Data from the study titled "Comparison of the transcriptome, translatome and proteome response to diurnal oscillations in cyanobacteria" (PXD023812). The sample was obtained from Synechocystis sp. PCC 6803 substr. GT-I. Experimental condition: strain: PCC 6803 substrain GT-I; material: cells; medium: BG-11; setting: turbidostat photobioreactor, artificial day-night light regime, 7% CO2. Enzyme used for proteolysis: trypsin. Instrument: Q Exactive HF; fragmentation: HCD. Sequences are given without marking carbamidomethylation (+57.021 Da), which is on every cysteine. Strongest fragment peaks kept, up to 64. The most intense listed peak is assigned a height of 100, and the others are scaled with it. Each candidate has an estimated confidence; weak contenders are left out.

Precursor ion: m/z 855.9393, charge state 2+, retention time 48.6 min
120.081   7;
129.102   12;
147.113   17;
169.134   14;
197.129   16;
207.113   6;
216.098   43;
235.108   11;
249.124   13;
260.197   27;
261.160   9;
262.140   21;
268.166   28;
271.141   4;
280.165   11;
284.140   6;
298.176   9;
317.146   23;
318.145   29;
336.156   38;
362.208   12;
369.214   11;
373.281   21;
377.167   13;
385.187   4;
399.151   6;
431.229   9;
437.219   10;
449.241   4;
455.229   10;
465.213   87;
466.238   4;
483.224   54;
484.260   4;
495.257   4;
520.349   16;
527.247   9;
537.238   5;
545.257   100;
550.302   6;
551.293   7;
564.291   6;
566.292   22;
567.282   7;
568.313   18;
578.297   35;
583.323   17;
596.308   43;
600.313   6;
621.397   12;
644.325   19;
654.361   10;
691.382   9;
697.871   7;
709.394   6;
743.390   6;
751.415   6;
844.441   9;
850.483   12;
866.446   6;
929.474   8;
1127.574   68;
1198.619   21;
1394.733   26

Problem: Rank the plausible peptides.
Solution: {"TNTPVAPWTVVPAN(+0.98)DK": 0.99}

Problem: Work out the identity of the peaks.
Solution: 129.10: y1-H2O, 147.11: y1, 216.10: b2, 262.14: y2, 268.17: internal PVA, 280.17: internal TPV-H2O, 298.18: internal TPV, 317.15: b3, 369.21: internal TPVA, 377.17: y3, 385.19: internal PWT, 399.15: internal PAN(+0.98)D, 495.26: b5-H2O, 527.25: y5-H2O, 545.26: y5, 564.29: y10++, 566.29: b6-H2O, 567.28: b6-NH3, 583.32: internal PWTVV, 644.33: y6, 697.87: y13++, 743.39: y7, 844.44: y8, 1127.57: y10, 1198.62: y11, 1394.73: y13

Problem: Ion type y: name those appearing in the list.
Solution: y1, y2, y3, y5, y6, y7, y8, y10, y11 and y13.